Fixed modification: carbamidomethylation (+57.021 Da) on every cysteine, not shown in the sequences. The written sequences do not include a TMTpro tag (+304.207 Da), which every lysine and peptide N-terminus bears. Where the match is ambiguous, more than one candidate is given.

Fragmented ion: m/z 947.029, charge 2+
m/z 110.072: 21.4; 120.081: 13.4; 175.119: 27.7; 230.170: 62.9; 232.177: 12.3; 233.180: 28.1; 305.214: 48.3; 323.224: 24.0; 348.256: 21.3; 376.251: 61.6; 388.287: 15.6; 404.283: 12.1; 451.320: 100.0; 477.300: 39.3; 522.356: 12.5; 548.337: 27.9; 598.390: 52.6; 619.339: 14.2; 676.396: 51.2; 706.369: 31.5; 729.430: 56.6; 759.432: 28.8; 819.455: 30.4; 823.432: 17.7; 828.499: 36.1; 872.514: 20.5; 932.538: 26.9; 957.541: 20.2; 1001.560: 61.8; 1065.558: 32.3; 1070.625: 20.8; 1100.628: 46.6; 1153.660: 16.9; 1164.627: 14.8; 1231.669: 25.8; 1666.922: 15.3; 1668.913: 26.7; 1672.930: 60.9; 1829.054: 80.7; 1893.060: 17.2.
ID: ATAQM[Oxidation]LEVMFK (confidence 0.99)
Modifications: oxidation on M5; Chemical formula: C72[13C]14H143N15[15N]4O23S2; Matched intensity: 62%; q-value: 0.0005; Taxon: Homo sapiens; Observed mass: 1892.043 Da; Order not fixed by the main ion series: none
Labelled peaks:
* 120.081 = Imm-F
* 305.214 = whole tag
* 348.256 = a_1
* 376.251 = b_1
* 451.320 = y_1
* 477.300 = b_2
* 548.337 = b_3
* 598.390 = y_2
* 676.396 = b_4
* 729.430 = y_3
* 759.432 = b_5-CH4SO
* 823.432 = b_5
* 828.499 = y_4
* 872.514 = b_6-CH4SO
* 957.541 = y_5
* 1001.560 = b_7-CH4SO
* 1065.558 = b_7
* 1070.625 = y_6
* 1100.628 = b_8-CH4SO
* 1153.660 = y_7-CH4SO
* 1164.627 = b_8
* 1231.669 = b_9-CH4SO
* 1893.060 = p

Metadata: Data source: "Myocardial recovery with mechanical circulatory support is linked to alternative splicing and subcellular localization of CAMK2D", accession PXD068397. Material from Homo sapiens was analysed. Enzyme: trypsin. The spectra were recorded on Q Exactive HF-X. Fragments with a clear isotope pattern were recalculated as singly charged ions.